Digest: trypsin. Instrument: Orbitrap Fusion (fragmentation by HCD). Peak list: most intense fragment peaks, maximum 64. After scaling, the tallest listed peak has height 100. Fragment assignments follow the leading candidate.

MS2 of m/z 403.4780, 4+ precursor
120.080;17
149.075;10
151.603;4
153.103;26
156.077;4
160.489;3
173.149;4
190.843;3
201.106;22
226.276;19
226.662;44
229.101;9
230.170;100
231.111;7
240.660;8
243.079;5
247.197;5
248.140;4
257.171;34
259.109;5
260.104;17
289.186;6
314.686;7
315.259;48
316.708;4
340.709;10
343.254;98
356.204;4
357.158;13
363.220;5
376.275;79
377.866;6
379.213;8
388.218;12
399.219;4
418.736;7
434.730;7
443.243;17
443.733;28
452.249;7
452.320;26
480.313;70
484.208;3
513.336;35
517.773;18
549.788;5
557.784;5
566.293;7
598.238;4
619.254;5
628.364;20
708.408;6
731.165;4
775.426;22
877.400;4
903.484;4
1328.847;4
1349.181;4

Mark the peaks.
  376.275 y1 +K(+229.16)
  513.336 y2 +H
  257.171 y2 2+
  628.364 y3 +D
  314.686 y3 2+
  775.426 y4 +F
  388.218 y4 2+
  903.484 y5 +Q
  452.249 y5 2+
  517.773 y6 2+ +M
  566.293 y7 2+ +P
  377.866 y7 3+
  343.254 b1 +(+229.16)-L
  480.313 b2 +H
  240.660 b2 2+
  289.186 b3 2+ +P
  708.408 b4 +M
  418.736 b5 2+ +Q
  549.788 b7 2+ +FD
  379.213 y4-H2O 2+
  443.243 y5-H2O 2+
  443.733 y5-NH3 2+
  557.784 y7-NH3 2+
  315.259 a1
  452.320 a2
  399.219 prec-NH3 4+
  201.106 int. PM-CO
  229.101 int. PM
  260.104 int. MQ
  357.158 int. PMQ
  619.254 int. PMQFD
  120.080 immonium F
  230.170 cleaved tag

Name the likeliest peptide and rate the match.
(+229.16)-LHPMQFDHK(+229.16), near certain

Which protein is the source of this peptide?
Mediator of RNA polymerase II transcription subunit 7 (MED7, O43513), residues 67 to 75.